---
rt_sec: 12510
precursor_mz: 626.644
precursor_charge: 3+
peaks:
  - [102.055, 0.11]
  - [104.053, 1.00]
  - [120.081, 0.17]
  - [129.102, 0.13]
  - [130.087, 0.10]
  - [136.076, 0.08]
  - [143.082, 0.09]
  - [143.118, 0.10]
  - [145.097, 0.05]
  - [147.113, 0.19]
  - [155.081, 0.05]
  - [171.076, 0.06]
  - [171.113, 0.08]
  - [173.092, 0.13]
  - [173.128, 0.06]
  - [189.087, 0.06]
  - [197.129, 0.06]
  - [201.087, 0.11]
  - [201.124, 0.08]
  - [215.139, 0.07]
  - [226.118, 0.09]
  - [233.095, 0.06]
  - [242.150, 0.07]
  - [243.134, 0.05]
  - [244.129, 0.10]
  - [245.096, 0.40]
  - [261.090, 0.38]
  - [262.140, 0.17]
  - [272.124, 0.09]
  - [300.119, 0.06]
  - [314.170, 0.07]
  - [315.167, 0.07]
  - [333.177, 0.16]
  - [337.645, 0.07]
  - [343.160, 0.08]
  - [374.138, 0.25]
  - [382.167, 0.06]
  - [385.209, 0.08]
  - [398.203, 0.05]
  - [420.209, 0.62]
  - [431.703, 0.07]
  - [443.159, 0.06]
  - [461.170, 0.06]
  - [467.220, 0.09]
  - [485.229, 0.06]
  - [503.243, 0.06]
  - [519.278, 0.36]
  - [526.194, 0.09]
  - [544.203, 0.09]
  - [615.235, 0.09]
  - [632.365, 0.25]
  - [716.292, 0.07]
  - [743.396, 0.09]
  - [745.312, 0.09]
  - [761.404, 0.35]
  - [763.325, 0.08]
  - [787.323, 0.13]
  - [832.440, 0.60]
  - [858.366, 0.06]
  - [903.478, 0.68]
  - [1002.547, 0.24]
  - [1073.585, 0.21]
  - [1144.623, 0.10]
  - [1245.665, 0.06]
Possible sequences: {"[Acetyl]-AMESTATAAVAAELVSADK": 0.99}
Modified residues: acetylation on the N-terminus; Chemical formula: C78H132N20O31S; Backbone bonds with an ion: 16 of 18; Protein's organism: Homo sapiens; Order taken from the database: A1-M2, T5-A6
Interpreted peaks: 147.11 (y1), 262.14 (y2), 333.18 (y3), 420.21 (y4), 519.28 (y5), 632.37 (y6), 761.40 (y7), 832.44 (y8), 903.48 (y9), 1002.55 (y10), 1073.59 (y11), 1144.62 (y12), 1245.67 (y13), 245.10 (b2), 374.14 (b3), 461.17 (b4), 129.10 (y1-H2O), 130.09 (y1-NH3), 244.13 (y2-H2O), 315.17 (y3-H2O), 743.40 (y7-H2O), 443.16 (b4-H2O), 544.20 (b5-H2O), 716.29 (b7-H2O), 787.32 (b8-H2O), 858.37 (b9-H2O), 143.08 (internal-AA), 143.12 (internal-AV-CO), 145.10 (internal-TA-CO), 155.08 (internal-TA-H2O), 171.08 (internal-ST-H2O), 171.11 (internal-AV), 173.09 (internal-TA), 189.09 (internal-ST), 201.09 (internal-AE), 215.14 (internal-EL-CO), 233.10 (internal-ME-CO), 242.15 (internal-AAV), 243.13 (internal-EL), 261.09 (internal-ME), 272.12 (internal-AAE), 314.17 (internal-AEL), 385.21 (internal-AAEL), 102.06 (imm E), 104.05 (imm M)

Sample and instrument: The sample material stems from Homo sapiens. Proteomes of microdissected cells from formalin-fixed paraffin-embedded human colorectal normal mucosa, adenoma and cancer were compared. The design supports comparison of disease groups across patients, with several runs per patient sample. Sample conditions: material: colorectal tissue, microdissected cells (FFPE); clinical group: cancer. Digestion was done with trypsin. The technique used to fragment the peptides was HCD.